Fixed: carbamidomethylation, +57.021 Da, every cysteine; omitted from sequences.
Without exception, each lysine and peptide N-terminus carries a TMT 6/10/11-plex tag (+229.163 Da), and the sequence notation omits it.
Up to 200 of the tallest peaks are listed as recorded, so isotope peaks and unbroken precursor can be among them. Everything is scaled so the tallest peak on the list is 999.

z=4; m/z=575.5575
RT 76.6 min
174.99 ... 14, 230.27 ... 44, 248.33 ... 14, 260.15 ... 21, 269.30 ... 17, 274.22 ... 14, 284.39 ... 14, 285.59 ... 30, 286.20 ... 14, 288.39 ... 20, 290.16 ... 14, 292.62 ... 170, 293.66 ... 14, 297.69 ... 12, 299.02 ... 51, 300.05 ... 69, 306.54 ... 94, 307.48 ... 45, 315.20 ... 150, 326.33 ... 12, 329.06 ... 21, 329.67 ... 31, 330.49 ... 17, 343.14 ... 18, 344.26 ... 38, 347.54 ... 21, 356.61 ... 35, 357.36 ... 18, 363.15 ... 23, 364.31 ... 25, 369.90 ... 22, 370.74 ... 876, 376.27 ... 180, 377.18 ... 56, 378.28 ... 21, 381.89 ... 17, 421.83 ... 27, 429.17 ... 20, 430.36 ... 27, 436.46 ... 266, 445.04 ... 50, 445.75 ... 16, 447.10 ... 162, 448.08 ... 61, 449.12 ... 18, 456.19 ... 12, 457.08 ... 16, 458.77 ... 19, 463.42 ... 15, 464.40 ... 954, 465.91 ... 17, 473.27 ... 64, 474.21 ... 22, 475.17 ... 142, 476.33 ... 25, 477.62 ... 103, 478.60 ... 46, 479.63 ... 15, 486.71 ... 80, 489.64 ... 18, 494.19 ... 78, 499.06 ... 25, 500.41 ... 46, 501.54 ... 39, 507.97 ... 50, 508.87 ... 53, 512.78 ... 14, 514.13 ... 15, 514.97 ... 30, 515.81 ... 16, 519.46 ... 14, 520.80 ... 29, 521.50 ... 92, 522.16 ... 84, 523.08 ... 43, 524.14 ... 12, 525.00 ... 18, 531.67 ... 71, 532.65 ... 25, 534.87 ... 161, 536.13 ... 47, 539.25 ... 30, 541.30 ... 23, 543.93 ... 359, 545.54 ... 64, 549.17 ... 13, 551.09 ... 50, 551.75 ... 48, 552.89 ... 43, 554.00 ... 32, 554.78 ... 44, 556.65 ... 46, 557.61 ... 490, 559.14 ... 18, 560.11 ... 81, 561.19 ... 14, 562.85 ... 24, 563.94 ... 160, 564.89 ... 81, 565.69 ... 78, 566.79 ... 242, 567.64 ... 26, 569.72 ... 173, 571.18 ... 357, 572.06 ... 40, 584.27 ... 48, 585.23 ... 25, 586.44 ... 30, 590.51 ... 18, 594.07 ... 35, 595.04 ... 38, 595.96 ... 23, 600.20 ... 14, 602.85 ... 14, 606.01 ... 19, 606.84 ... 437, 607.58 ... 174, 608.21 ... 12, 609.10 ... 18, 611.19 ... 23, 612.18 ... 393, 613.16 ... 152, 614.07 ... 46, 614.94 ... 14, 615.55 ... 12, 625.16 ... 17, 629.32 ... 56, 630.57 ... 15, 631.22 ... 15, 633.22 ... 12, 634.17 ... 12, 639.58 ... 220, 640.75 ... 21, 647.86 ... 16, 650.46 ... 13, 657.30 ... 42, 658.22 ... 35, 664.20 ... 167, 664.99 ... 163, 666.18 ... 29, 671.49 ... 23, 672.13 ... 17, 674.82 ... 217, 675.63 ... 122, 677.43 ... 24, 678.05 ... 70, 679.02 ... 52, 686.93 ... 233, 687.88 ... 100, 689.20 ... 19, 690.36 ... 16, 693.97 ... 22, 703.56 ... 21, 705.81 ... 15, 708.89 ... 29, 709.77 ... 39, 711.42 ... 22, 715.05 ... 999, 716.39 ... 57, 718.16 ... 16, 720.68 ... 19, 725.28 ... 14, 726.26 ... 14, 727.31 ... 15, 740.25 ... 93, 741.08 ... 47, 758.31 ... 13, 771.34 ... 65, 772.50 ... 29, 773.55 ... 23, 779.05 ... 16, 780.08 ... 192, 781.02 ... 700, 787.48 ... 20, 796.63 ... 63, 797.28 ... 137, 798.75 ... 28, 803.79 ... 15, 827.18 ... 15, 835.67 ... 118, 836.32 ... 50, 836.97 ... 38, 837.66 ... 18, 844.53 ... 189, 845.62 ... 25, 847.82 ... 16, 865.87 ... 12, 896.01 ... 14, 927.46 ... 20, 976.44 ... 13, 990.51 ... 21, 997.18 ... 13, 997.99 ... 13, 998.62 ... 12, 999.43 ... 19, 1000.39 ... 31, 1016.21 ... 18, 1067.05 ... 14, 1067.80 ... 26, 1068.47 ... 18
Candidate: NMHQMTDGLDKPGQIR
Match confidence: firm, 99%
PTMs: only the fixed ones | Elemental formula: C91[13C]8H165N27[15N]2O29S2 | Calculated monoisotopic mass: 2298.1979 Da | Matched intensity: 40% | Backbone bonds with an ion: 10 of 15 | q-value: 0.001
Interpreted peaks:
b3^2+: 306.54
b1: 344.26
b4^2+: 370.74
b5^2+: 436.46
y6^2+: 464.40
y4: 473.27
y4 M+1: 474.21
b2: 475.17
b2 M+1: 476.33
y7^2+: 522.16
b8-18^2+: 563.94
p-18^4+: 571.18
y9^2+: 606.84
b3: 612.18
b3 M+1: 613.16
y10^2+: 664.20
b10^2+: 686.93
y11^2+: 715.05
b4: 740.25
b4 M+1: 741.08
y13-18^2+: 835.67
y13^2+: 844.53

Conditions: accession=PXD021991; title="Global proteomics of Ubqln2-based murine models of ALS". The study's record names Homo sapiens and Mus musculus. Recorded for this sample: material: hippocampus; tmt channels: Ubqln2 knockout and wild type littermates mixed; method: TMT10-plex SPS-MS3, Orbitrap Fusion; fraction: 9. Digestion: trypsin. Peptide fragmentation: CID. Fragment masses are of low resolution, good to about 0.5 m/z.